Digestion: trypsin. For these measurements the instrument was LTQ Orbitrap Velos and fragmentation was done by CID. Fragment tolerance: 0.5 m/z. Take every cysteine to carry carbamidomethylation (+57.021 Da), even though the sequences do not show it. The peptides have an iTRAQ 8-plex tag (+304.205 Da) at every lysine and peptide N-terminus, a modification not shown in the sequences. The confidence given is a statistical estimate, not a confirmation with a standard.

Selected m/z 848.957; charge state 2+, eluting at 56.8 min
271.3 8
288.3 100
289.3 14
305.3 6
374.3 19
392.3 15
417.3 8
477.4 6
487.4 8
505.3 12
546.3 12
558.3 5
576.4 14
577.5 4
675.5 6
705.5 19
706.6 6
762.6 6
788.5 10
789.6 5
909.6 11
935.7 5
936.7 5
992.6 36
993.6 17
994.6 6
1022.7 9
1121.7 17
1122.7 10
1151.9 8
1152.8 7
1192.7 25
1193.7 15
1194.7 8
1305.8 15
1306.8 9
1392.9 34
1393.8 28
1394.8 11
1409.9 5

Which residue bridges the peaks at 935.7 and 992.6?
Observed 56.9, residue mass 57.0, matched to glycine (G).

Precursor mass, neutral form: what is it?
1695.899 Da, obtained as 2 × (m/z − 1.00728).

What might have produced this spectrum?
SLAEGFLEEELR
Estimated probability: 0.99

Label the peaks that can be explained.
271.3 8 y2-NH3
288.3 100 y2
289.3 14 unassigned
305.3 6 unassigned
374.3 19 unassigned
392.3 15 b1
417.3 8 y3
477.4 6 a2
487.4 8 b2-H2O
505.3 12 b2
546.3 12 y4
558.3 5 b3-H2O
576.4 14 b3
577.5 4 b3 isotope
675.5 6 y5
705.5 19 b4
706.6 6 b4 isotope
762.6 6 b5
788.5 10 y6
789.6 5 y6 isotope
909.6 11 b6
935.7 5 y7
936.7 5 unassigned
992.6 36 y8
993.6 17 y8 isotope
994.6 6 unassigned
1022.7 9 b7
1121.7 17 y9
1122.7 10 y9 isotope
1151.9 8 b8
1152.8 7 b8 isotope
1192.7 25 y10
1193.7 15 y10 isotope
1194.7 8 unassigned
1305.8 15 y11
1306.8 9 y11 isotope
1392.9 34 unassigned
1393.8 28 unassigned
1394.8 11 unassigned
1409.9 5 b10

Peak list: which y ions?
y2, y3, y4, y5, y6, y7, y8, y9, y10 and y11.

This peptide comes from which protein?
Single-strand selective monofunctional uracil-DNA glycosylase (Smug1, Q811Q1, Rattus norvegicus), residues 26 to 37.

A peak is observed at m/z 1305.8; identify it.
The annotation at m/z 1305.8 is y11, which stands for the last 11 residues (LAEGFLEEELR), charge 1+.

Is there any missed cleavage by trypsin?
None were missed.